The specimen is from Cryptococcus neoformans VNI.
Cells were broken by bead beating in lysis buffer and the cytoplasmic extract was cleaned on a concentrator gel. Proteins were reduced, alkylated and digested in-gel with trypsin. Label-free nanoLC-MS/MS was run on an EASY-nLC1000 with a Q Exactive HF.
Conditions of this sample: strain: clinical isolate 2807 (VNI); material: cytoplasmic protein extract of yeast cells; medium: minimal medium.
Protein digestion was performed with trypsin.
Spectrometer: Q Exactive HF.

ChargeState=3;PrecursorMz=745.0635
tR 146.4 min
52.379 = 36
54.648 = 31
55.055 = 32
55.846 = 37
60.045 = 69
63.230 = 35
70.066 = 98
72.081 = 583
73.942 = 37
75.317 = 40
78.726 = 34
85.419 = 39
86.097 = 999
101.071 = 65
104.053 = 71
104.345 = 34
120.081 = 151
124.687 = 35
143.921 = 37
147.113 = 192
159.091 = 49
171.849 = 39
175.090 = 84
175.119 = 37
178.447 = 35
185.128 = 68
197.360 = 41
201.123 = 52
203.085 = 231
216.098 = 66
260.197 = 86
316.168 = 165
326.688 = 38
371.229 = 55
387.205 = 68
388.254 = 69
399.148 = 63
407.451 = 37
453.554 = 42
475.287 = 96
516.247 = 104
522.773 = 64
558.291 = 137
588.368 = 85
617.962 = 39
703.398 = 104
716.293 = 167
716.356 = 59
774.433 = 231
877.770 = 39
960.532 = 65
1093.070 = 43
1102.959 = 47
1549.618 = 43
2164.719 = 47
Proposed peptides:
* MAIAESLTNLAASSVADISQIK (confidence 99%)
Mods: none
Elemental formula: C95H165N25O34S
Mass error: +0.7 ppm
Explained intensity: 69%
Bond coverage: 13 of 21
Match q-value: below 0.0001
Stretches of unproven order: M1-A2, S6-L7, T8-S13, S14-V15
Explained peaks:
60.045 → immonium S
72.081 → immonium V
86.097 → immonium L/I
101.071 → immonium Q
104.053 → immonium M
147.113 → y1
175.090 → a2
185.128 → internal AI
201.123 → internal SL
203.085 → b2
216.098 → internal TN
260.197 → y2
316.168 → b3
371.229 → y3-NH3
387.205 → b4
388.254 → y3
475.287 → y4
516.247 → b5
588.368 → y5
703.398 → y6
716.356 → b7
774.433 → y7
960.532 → y9